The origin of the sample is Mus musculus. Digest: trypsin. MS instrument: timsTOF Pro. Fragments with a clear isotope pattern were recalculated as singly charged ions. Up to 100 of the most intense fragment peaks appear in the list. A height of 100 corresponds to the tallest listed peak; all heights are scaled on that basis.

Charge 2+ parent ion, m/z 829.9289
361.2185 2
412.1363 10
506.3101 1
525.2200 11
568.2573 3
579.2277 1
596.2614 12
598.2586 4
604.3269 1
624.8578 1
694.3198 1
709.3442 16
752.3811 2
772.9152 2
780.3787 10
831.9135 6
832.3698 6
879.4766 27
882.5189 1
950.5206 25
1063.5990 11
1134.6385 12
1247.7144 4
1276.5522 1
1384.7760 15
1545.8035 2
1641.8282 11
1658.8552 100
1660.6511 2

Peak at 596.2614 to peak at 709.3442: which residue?
The two peaks differ by 113.0828; this matches leucine or isoleucine (L/I), residue mass 113.0841.

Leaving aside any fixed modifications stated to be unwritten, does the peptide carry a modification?
Yes, modified as follows: carbamidomethylation on C2.

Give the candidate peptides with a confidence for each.
- NC[Carbamidomethyl]HLAIAPNHAVVSR - secure

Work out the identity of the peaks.
361.2185	y(3)
412.1363	b(3)
525.2200	b(4)
579.2277	b(5)-NH3
596.2614	b(5)
709.3442	b(6)
752.3811	a(7)
772.9152	y(14)++
780.3787	b(7)
879.4766	y(8)
950.5206	y(9)
1063.5990	y(10)
1134.6385	y(11)
1247.7144	y(12)
1384.7760	y(13)
1658.8552	precursor

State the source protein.
Lactotransferrin (Ltf, P08071), residues 604 to 618.